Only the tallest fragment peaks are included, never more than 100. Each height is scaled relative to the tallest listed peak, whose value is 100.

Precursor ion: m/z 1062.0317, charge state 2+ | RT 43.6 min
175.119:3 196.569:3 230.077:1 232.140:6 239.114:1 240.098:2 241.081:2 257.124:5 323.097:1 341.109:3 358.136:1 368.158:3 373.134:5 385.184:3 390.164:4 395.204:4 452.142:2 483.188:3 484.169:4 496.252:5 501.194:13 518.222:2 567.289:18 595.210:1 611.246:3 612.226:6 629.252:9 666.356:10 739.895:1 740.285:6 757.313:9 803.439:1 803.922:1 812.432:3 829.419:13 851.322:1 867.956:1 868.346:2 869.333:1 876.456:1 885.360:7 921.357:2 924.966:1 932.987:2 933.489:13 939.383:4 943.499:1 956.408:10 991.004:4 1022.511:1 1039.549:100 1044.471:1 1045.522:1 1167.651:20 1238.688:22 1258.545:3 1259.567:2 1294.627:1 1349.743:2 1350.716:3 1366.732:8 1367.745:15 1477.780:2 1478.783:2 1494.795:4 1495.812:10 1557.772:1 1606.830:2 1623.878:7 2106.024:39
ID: (ac)-TDNQQQQAKPIYVATYGR
Estimated confidence: near certain, 99%
Elemental formula: C92H143N27O31 | Calculated monoisotopic mass: 2122.0443 Da | Mass error: +2.1 ppm | Explained intensity: 67% | Backbone bonds with an ion: 15 of 17 | Source protein: Uncharacterized protein (SMACR_08229, A0A8S8ZHP3) | Position in protein: 2-19 | Taxon: Sordaria macrospora | Measured neutral mass: 2122.049 Da | Order taken from the database: T1-D2, P10-I11
Annotation: 175.12 = y1+ | 230.08 = internal DN | 232.14 = y2+ | 241.08 = b2-H2O+ | 257.12 = internal QQ | 358.14 = internal DNQ | 373.13 = b3+ | 385.18 = internal QQQ | 395.20 = y3+ | 483.19 = b4-H2O+ | 484.17 = b4-NH3+ | 496.25 = y4+ | 501.19 = b4+ | 567.29 = y5+ | 611.25 = b5-H2O+ | 612.23 = b5-NH3+ | 629.25 = b5+ | 666.36 = y6+ | 740.29 = b6-NH3+ | 757.31 = b6+ | 829.42 = y7+ | 868.35 = b7-NH3+ | 885.36 = b7+ | 932.99 = y16++ | 939.38 = b8-NH3+ | 956.41 = b8+ | 1039.55 = y9+ | 1167.65 = y10+ | 1238.69 = y11+ | 1294.63 = b11+ | 1477.78 = y13-NH3+ | 1478.78 = y13-NH3+ iso1 | 1494.80 = y13+

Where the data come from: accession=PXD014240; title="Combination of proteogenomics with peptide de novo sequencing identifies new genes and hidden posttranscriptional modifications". The sample material stems from Sordaria macrospora. Experimental condition: strain: R19027 (wild type); genotype: wild type; genome: PRJNA391581; material: mycelium; time: 7 days; medium: BMM liquid medium; method: trypsin digestion, pH 8. Peptides were generated by digestion with trypsin.